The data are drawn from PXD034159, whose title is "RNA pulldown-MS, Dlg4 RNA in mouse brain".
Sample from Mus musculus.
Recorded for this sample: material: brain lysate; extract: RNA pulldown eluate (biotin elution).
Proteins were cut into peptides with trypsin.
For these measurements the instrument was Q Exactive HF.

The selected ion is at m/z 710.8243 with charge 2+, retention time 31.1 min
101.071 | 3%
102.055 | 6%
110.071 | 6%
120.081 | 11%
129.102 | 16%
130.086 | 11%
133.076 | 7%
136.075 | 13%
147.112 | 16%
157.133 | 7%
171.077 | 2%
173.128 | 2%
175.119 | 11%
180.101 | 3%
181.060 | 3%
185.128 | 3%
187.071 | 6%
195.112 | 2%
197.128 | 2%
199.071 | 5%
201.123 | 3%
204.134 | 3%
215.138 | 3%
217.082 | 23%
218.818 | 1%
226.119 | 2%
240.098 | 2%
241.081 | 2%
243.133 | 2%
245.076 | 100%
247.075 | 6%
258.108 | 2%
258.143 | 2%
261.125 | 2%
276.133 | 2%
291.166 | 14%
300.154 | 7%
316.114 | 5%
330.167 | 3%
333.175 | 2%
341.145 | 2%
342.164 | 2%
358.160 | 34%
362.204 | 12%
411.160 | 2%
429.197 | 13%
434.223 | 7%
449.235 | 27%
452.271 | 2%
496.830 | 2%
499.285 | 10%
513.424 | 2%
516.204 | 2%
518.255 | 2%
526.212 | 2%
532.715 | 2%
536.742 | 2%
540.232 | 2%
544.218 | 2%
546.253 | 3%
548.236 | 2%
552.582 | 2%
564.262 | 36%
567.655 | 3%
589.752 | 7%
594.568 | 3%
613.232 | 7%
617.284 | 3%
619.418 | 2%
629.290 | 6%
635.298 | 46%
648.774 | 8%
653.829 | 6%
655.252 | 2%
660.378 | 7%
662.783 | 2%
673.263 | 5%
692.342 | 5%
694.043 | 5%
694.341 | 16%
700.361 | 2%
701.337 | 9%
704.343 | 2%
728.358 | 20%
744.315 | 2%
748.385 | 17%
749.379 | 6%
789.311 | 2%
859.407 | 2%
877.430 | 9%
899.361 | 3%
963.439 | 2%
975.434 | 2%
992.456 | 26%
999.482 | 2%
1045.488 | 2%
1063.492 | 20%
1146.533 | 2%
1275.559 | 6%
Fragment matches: 147.11 [y1], 204.13 [y2], 291.17 [y3], 362.20 [y4], 449.24 [y5], 564.26 [y6], 635.30 [y7], 748.39 [y8], 877.43 [y9], 992.46 [y10], 1063.49 [y11], 245.08 [b2], 358.16 [b3], 429.20 [b4], 673.26 [b6], 129.10 [y1-H2O], 130.09 [y1-NH3], 546.25 [y6-H2O], 617.28 [y7-H2O], 859.41 [y9-H2O], 975.43 [y10-NH3], 526.21 [b5-H2O], 655.25 [b6-H2O], 217.08 [a2], 330.17 [a3], 157.13 [internal LA-CO], 185.13 [internal LA], 187.07 [internal AD], 215.14 [internal EL-CO], 243.13 [internal EL], 300.15 [internal LAD], 316.11 [internal ADE], 102.06 [Imm-E]
Best candidate: DELADEIAN[+0.9840]SASGK
Match confidence: high
Other candidates: none in contention
Modifications: deamidation on N9
Bonds covered: 12 of 13
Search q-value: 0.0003
Protein: Myosin-10 (Myh10, Q61879)
Residues: 1711-1724
Protein's organism: Mus musculus
Order taken from the database: D1-E2